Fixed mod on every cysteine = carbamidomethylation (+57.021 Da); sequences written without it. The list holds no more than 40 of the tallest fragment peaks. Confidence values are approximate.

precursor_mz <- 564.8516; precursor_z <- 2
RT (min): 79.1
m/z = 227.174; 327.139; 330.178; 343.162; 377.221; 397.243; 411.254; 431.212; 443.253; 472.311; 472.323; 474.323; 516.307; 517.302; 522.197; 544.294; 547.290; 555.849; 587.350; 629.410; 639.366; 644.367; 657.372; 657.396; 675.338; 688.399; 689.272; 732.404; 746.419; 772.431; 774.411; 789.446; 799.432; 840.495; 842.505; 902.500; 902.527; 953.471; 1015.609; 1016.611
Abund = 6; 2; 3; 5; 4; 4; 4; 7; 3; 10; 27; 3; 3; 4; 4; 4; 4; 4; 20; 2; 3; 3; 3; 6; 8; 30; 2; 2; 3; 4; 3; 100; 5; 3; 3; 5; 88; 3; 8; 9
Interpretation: ILITTDLLAR
How sure: very strong, 99%
Alternatives: none
Modified residues: none | Molecular formula: C51H93N13O15 | Theoretical neutral mass: 1127.6914 Da | Error: -2.4 ppm | Bond coverage: 6 of 9 | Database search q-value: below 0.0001 | Protein match: ATP-dependent RNA helicase eIF4A (tif1, P47943) | Position in protein: 311-320 | Organism: Schizosaccharomyces pombe | Order not fixed by the main ion series: L7-R10
Marked peaks:
472.323: y4
587.350: y5
688.399: y6
789.446: y7
902.527: y8
1015.609: y9
227.174: b2
657.372: b6
443.253: y8-NH3(2+)
639.366: b6-H2O
555.849: precursor-H2O(2+)
431.212: int(ITTD)
1016.611: y9 M+1

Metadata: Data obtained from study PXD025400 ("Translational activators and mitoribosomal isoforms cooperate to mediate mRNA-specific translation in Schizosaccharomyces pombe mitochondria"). Organism(s): Schizosaccharomyces pombe 927. Anti-cMyc immunoprecipitation from mitochondria (Mg2+), short SDS-PAGE migration, Coomassie staining, in-gel trypsin digestion; nanoElute C18 Aurora column 100 min gradient, timsTOF Pro PASEF DDA, m/z 100-1700. The sample: material: mitochondria; extract: anti-cMyc immunoprecipitate. The peptides come from proteins digested with trypsin. Measurements were performed with timsTOF Pro as the instrument.